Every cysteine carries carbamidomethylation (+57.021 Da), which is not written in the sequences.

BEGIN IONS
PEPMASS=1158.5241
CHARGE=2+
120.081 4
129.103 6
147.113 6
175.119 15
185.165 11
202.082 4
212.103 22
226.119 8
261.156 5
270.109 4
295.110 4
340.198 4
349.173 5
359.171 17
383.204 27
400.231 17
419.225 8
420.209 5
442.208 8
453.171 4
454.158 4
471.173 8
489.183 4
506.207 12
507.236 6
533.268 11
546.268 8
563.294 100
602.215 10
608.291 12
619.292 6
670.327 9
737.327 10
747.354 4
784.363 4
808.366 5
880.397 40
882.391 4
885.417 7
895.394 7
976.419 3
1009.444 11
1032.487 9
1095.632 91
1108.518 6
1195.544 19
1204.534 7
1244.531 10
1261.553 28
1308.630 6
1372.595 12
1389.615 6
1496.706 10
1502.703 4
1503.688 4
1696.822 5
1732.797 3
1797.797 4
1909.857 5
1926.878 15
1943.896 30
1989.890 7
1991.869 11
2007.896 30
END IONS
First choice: EGTSNMSLSTLSVNSAETSASDK - very strong
Elemental formula: C91H154N26O42S
Precursor error: -4.2 ppm
Bonds covered: 14 of 22
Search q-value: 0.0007
Precursor neutral mass: 2315.034 Da
Stretches of unproven order: E1-M6, S7-L8, S9-T10, S21-D22
Assignments: y1-H2O = 129.103 | y1 = 147.113 | b3-H2O = 270.109 | y3 = 349.173 | y4 = 420.209 | y5 = 507.236 | b6-H2O = 602.215 | y6 = 608.291 | y7 = 737.327 | y8 = 808.366 | y9 = 895.394 | y10 = 1009.444 | y11 = 1108.518 | y12 = 1195.544 | y13 = 1308.630 | y15 = 1496.706 | y17 = 1696.822

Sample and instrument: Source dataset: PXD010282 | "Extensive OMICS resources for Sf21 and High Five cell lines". Species in the dataset: Spodoptera frugiperda and Trichoplusia ni. Digestion was done with trypsin. Charge deconvolution was applied to those fragments whose charge was readable.